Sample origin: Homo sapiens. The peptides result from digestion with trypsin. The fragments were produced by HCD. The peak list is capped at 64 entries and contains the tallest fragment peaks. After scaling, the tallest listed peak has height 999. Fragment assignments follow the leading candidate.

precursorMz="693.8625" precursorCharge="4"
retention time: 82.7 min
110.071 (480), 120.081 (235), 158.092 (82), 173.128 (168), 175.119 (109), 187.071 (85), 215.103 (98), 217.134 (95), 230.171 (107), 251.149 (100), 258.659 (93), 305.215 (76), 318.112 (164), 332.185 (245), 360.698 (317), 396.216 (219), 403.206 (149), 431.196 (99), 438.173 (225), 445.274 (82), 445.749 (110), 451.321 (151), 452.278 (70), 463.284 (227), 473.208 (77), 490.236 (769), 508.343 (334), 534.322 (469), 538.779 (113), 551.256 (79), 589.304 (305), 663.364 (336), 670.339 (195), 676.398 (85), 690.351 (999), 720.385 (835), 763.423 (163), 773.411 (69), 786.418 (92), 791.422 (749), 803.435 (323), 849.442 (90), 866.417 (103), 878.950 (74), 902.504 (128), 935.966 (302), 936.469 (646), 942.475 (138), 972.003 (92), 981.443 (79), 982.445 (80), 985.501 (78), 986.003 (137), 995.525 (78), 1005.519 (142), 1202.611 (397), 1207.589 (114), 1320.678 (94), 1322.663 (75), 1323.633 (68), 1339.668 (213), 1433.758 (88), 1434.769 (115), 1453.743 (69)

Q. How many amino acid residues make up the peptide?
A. Residues: 25.

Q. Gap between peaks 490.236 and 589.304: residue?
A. For a gap of 99.068, the match is valine (V), with residue mass 99.068.

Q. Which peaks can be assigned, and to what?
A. 690.35 [y7]; 720.39 [b5]; 490.24 [y5]; 791.42 [b6]; 936.47 [b16 2+ isotope]; 110.07 [imm. H]; 534.32 [b3]; 1202.61 [y12]; 663.36 [b4]; 803.44 [y8]; 589.30 [y6]; 935.97 [b16 2+]; 463.28 [b2]; 438.17 [int. HGQD]; 1339.67 [y13]; 670.34 [y13 2+]; 318.11 [int. DAM]; 763.42 [a6]; 403.21 [y4]; 1005.52 [b8]; 986.00 [b17 2+ isotope]; 902.50 [y9]; 1434.77 [b12 isotope]; 1207.59 [b10]; 175.12 [y1]; 251.15 [int. LH]; 431.20 [int. DAML]; 215.10 [int. VD]; 1320.68 [b11]; 1433.76 [b12]; 187.07 [int. EG]; 445.27 [b2-H2O]; 158.09 [y1-NH3]; 985.50 [b17 2+]; 473.21 [y5-NH3]; 305.22 [tag ion]; 773.41 [b6-H2O]

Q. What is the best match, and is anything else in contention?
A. [TMTpro]-GTAEGAVDAMLLHGQDVITVSNGGR
Assignment confidence: secure

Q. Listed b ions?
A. b2, b3, b4, b5, b6, b8, b10, b11, b12, b16 and b17.

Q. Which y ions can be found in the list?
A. y1, y4, y5, y6, y7, y8, y9, y12 and y13.

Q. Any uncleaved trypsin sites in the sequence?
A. No missed sites.

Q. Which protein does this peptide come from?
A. ER membrane protein complex subunit 1 (EMC1, Q8N766), residues 81 to 105.